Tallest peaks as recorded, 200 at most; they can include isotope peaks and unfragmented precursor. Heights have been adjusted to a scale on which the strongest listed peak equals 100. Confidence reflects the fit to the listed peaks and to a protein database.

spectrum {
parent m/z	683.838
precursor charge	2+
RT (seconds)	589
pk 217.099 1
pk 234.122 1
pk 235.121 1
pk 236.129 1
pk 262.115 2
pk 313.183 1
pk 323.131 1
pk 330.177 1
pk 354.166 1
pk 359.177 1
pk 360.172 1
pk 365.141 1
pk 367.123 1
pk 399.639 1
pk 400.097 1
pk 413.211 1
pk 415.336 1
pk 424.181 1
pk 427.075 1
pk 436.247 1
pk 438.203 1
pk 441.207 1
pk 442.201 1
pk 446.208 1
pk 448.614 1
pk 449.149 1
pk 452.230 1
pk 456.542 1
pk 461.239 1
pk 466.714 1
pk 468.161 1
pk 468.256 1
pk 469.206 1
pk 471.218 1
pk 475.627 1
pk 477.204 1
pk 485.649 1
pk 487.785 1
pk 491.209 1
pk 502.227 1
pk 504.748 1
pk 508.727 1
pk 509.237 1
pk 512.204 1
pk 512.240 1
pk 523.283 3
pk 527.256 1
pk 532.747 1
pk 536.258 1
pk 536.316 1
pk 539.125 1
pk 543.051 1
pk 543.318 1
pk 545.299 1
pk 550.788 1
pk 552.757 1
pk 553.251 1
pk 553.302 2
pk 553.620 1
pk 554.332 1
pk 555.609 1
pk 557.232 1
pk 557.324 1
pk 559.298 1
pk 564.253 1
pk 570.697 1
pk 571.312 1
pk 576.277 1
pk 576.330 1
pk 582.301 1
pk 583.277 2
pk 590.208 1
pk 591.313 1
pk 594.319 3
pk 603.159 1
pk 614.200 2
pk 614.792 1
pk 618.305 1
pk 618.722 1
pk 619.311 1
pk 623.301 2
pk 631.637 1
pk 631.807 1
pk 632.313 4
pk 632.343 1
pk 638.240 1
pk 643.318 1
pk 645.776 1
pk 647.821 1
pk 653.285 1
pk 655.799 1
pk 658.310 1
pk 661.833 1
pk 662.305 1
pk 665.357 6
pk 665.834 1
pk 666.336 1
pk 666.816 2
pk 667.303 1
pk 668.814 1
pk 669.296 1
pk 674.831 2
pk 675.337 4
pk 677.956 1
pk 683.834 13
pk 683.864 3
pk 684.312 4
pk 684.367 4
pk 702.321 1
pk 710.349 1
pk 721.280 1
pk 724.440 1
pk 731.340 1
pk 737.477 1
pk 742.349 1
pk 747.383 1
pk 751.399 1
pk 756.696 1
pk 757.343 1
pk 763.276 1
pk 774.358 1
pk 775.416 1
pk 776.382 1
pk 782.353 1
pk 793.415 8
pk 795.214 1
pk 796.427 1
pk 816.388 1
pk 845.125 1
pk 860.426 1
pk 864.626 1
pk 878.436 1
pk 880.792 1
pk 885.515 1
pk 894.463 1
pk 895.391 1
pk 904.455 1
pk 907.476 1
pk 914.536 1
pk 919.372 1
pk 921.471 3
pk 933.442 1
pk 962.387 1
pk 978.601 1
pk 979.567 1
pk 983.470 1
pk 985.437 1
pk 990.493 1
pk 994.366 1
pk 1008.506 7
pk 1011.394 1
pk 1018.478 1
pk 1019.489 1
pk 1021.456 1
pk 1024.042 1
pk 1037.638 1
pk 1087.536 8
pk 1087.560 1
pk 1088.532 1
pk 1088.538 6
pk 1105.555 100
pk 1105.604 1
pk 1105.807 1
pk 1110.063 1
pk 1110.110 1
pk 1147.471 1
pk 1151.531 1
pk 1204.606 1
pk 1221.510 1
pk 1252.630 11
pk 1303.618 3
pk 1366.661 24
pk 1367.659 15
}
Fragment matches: a2 234.122, b2 262.115, y4 436.247, PSQQ internal 441.207, y9-H2O^2 452.230, y9^2 461.239, PSQQA internal 512.240, y5 523.283, b5-NH3 557.232, PSQQAA internal 583.277, y6 594.319, y12-NH3^2 618.305, y7 665.357, precursor-H2O^2 674.831, precursor^2 683.834, b6 702.321, y8-NH3 776.382, y8 793.415, y9-NH3 904.455, y9 921.471, b10-NH3 985.437, y10-H2O 990.493, y10 1008.506, y11-H2O 1087.536, y11-H2O M+1 1088.532, y11-H2O M+1 1088.538, y11 1105.555, y12 1252.630, precursor 1366.661, precursor M+1 1367.659
Candidate: NFPSQQAASAFAK, very strong, 99%
Theoretical neutral mass: 1365.6677 Da
Matched intensity: 64%
Bond coverage: 9 of 12
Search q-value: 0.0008

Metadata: Proteins were digested with trypsin. Mass spectrometer: timsTOF Pro. Fragmentation method: CID.